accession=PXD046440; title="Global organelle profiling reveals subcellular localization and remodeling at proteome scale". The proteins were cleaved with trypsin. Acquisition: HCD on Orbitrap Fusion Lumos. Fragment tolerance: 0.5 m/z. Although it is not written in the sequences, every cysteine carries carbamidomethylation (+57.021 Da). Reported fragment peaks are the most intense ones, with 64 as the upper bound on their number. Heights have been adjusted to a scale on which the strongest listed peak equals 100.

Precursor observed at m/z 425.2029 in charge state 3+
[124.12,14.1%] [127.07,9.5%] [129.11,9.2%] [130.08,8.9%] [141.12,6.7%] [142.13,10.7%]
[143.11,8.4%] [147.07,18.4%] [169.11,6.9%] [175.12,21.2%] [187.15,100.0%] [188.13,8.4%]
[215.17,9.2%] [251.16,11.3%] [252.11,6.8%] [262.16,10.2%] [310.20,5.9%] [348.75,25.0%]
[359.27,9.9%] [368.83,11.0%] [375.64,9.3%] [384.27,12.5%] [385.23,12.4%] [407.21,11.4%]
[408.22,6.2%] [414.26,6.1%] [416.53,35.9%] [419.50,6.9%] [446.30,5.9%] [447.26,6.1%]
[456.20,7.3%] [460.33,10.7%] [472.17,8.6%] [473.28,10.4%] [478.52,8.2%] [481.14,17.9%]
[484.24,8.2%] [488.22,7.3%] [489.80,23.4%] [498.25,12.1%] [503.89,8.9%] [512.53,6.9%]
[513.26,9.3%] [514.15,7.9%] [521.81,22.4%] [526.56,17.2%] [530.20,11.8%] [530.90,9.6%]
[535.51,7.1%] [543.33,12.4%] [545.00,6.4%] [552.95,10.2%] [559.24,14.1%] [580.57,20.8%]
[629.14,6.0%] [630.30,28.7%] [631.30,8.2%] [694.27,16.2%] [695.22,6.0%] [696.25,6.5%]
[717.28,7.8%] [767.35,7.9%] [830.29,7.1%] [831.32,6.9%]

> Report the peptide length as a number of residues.
A total of 11 residues.

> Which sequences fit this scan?
DVNNHSM[+15.9949]TAIR, probability 99%

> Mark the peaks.
175.12 [y1], 187.15 [a2], 215.17 [b2], 359.27 [y3], 416.53 [y7^2], 419.50 [p-H2O^3], 460.33 [y4], 473.28 [y8^2], 530.20 [y9^2], 694.27 [y6], 695.22 [y6 isotope]